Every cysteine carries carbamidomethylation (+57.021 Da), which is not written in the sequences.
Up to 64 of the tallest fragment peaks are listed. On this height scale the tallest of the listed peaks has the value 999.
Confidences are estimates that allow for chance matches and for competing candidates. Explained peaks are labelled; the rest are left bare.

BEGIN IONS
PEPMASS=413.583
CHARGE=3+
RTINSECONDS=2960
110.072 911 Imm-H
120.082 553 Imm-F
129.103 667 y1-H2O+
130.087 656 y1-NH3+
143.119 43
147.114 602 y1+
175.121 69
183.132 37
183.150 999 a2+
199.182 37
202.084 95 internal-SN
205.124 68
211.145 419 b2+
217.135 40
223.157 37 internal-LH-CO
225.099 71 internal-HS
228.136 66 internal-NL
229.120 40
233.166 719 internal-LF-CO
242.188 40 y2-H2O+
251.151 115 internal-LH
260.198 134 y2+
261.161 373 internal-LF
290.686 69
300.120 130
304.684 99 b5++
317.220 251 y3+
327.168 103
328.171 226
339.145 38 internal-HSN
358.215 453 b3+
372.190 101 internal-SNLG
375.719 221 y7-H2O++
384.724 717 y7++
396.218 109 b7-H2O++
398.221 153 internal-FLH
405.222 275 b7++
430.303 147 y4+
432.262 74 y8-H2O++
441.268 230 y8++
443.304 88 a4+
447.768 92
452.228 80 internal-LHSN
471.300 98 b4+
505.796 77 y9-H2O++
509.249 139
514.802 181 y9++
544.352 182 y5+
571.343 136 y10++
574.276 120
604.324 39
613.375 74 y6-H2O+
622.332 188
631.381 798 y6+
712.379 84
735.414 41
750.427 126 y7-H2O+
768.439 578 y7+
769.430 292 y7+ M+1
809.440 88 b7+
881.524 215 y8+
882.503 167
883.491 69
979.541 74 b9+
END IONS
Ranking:
- PLFLHSNLGLK, probability 0.99
Molecular formula: C59H95N15O14; Bonds covered: 10 of 10; Residues whose order the peaks leave open: none

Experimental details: Sample details: run type: standard; material: synthetic tryptic peptide pool. Which instrument and fragmentation? Orbitrap Fusion ETD and HCD. Material: synthetic peptides.